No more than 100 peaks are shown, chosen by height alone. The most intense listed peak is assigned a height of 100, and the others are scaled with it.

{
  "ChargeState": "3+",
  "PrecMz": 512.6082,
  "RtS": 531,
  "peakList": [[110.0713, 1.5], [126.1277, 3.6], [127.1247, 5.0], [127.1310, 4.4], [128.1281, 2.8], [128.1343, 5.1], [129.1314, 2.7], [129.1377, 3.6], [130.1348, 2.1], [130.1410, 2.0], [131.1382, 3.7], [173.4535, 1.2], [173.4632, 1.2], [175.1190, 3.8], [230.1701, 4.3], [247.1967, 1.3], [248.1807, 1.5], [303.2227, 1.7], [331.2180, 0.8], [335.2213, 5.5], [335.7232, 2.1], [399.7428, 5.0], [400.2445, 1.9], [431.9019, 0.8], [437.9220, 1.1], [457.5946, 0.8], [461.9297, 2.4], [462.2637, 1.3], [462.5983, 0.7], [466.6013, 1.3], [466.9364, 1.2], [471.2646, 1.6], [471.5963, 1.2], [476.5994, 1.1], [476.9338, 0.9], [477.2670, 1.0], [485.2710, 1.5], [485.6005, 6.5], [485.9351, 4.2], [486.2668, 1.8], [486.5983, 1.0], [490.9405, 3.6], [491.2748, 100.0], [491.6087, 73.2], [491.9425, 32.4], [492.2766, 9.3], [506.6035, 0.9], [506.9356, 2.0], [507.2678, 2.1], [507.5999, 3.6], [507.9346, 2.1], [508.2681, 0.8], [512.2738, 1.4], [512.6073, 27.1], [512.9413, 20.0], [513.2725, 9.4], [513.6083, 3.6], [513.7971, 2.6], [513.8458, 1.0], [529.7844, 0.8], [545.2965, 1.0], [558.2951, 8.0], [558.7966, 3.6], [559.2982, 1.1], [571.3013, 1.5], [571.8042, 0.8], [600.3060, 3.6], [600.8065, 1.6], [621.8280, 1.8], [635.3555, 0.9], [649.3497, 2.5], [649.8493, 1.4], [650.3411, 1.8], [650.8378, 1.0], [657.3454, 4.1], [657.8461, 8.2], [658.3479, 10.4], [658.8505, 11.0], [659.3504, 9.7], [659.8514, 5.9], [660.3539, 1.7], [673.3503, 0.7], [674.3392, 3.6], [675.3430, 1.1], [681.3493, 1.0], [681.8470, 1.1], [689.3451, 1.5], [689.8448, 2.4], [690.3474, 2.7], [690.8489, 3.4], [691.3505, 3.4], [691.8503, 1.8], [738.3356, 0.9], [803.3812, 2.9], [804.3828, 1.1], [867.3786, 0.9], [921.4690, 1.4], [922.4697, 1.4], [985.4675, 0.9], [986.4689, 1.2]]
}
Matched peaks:
m/z 175.1190: y1+ +R
m/z 335.2213: y3++ +HK[+229.1629]
m/z 399.7428: y4++ +E
m/z 529.7844: y6++ +ME
m/z 331.2180: b1+ +[+229.1629]-T
m/z 738.3356: b4+ +M[+15.9949]ME
m/z 867.3786: b5+ +E
m/z 681.3493: b7++ +HK[+229.1629]
m/z 545.2965: b3-CH4SO+
m/z 674.3392: b4-CH4SO+
m/z 803.3812: b5-CH4SO+
m/z 303.2227: a1+
m/z 491.2748: prec-CH4SO+++
m/z 506.6035: prec-H2O+++
m/z 506.9356: prec-NH3+++
m/z 512.6073: prec+++
m/z 110.0713: immonium H
m/z 230.1701: intact tag
m/z 126.1277: reporter ion
m/z 127.1247: reporter ion
m/z 127.1310: reporter ion
m/z 128.1281: reporter ion
m/z 128.1343: reporter ion
m/z 129.1314: reporter ion
m/z 129.1377: reporter ion
m/z 130.1348: reporter ion
m/z 130.1410: reporter ion
m/z 131.1382: reporter ion
m/z 335.7232: y3++ M+1
m/z 400.2445: y4++ M+1
m/z 491.6087: prec-CH4SO+++ M+1
m/z 491.9425: prec-CH4SO+++ M+2
m/z 492.2766: prec-CH4SO+++ M+3
m/z 507.2678: prec-NH3+++ M+1
m/z 507.5999: prec-NH3+++ M+2
m/z 507.9346: prec-NH3+++ M+3
m/z 512.9413: prec+++ M+1
m/z 513.2725: prec+++ M+2
m/z 513.6083: prec+++ M+3
m/z 675.3430: b4-CH4SO+ M+1
m/z 681.8470: b7++ M+1
m/z 804.3828: b5-CH4SO+ M+1
Proposed sequence: [+229.1629]-TM[+15.9949]MEEHK[+229.1629]R - possible, 45%; [+229.1629]-TMM[+15.9949]EEHK[+229.1629]R - possible, 40%
The site of the modification is ambiguous.
Species: Homo sapiens

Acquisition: Organism: Homo sapiens. Proteolytic enzyme: trypsin. Fragmentation by HCD; spectra measured on Orbitrap Fusion.